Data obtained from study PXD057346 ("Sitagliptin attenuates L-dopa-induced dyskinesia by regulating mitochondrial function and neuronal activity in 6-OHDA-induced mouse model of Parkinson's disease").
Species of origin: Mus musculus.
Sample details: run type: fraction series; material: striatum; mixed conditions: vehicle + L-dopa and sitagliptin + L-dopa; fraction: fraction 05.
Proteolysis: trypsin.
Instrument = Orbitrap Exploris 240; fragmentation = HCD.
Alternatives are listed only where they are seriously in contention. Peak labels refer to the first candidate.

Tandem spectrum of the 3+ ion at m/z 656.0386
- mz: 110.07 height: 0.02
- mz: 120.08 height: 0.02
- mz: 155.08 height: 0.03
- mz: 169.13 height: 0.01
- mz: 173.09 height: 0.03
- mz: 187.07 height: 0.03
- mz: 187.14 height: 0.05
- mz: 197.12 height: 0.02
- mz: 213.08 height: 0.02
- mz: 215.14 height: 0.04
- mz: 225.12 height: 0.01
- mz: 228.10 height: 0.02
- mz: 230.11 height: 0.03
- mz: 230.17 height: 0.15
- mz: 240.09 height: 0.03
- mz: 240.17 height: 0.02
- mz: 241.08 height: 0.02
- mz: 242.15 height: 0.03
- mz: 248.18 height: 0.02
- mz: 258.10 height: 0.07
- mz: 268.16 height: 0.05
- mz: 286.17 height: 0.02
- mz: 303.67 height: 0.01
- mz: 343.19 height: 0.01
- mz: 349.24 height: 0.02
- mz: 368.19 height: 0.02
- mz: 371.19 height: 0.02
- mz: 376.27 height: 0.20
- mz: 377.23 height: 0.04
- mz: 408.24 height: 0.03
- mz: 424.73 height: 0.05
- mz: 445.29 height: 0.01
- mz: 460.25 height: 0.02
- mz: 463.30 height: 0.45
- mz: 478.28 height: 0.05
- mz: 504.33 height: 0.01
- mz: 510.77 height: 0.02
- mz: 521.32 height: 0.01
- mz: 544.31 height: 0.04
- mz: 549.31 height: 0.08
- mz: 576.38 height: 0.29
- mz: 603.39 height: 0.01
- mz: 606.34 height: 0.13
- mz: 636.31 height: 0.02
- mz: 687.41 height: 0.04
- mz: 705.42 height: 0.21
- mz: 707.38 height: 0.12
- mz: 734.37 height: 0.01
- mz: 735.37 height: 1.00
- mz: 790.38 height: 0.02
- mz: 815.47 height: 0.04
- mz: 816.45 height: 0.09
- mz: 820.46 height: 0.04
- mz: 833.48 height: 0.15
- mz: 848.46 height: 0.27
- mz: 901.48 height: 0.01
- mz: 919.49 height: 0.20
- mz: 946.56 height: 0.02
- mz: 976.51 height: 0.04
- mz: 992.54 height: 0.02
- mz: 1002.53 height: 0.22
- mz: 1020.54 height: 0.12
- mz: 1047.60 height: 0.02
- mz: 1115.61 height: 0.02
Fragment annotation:
376.27,y1 +K(tmt)
463.30,y2 +S
576.38,y3 +L
705.42,y4 +E
833.48,y5 +Q
946.56,y6 +I
1047.60,y7 +T
377.23,b1 +(tmt)-F
478.28,b2 +T
549.31,b3 +A
606.34,b4 +G
735.37,b5 +E
848.46,b6 +I
919.49,b7 +A
1020.54,b8 +T
445.29,y2-H2O
687.41,y4-H2O
815.47,y5-H2O
816.45,y5-NH3
408.24,y5-H2O(2+)
901.48,b7-H2O
1002.53,b8-H2O
1115.61,b9-H2O
349.24,a1
521.32,a3
707.38,a5
820.46,a6
992.54,a8
155.08,TA-H2O internal
173.09,TA internal
187.07,GE internal
187.14,TI-CO internal
197.12,TI-H2O internal
215.14,TI internal
230.11,TAG internal
240.09,QE-H2O internal
242.15,IQ internal
258.10,QE internal
268.16,IAT-H2O internal
286.17,IAT internal
343.19,TIQ internal
371.19,IQE internal
120.08,immonium F
230.17,intact tag
Proposed sequence: (tmt)-FTAGEIATIQELSK(tmt) [99%]
Formula: C83[13C]8H150N18[15N]2O27
Precursor mass error: -12.6 ppm
Matched intensity: 92%
Bond coverage: 13 of 13
Source protein: Intraflagellar transport-associated protein (Iftap, Q9CQI4)